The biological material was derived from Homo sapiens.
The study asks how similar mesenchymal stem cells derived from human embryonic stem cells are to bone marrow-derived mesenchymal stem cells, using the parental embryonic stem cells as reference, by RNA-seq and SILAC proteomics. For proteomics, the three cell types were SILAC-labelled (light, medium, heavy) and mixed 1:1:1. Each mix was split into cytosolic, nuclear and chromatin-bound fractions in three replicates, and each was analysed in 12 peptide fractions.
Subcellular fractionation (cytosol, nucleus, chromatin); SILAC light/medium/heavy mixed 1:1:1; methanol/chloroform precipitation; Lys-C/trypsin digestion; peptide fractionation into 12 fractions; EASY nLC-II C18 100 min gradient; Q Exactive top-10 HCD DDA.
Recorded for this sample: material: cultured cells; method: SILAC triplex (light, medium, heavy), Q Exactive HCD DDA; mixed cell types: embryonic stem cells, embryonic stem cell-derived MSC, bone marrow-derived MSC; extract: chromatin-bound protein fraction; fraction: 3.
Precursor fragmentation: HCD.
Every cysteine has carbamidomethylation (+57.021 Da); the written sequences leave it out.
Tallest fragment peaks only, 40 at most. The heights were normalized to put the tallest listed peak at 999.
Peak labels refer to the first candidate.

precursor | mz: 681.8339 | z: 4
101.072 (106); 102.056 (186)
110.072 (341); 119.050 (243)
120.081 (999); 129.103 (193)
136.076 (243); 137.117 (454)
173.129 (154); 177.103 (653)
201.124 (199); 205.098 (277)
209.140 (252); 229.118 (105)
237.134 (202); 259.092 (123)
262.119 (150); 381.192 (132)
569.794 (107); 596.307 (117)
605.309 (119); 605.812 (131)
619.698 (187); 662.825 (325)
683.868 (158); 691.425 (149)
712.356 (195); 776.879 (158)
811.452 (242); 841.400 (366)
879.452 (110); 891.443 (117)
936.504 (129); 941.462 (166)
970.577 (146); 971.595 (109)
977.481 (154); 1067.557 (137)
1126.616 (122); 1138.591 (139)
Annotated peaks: 120.081 immonium F; 177.103 a2; 841.400 y15 2+; 110.072 immonium H; 662.825 y12 2+; 205.098 b2; 136.076 immonium Y; 201.124 int VT; 712.356 y13 2+; 102.056 immonium E; 941.462 y17 2+; 776.879 y14 2+; 173.129 int VT-CO; 262.119 b3; 1138.591 y10; 1067.557 y9; 605.812 y11 2+ isotope; 936.504 y8; 259.092 int EE; 605.309 y11 2+; 596.307 y11-H2O 2+; 569.794 y10 2+; 229.118 int VE
Peptide call: GFGFVTYATVEEVDAAMNARPHKVD
How sure: high
PTMs: none; Chemical formula: C121H182N32O38S; Precursor mass error: +1.9 ppm; Matched intensity: 64%; Cleavages seen: 11 of 24; Order taken from the database: G1-F2, F4-A8, T9-V10, N18-D25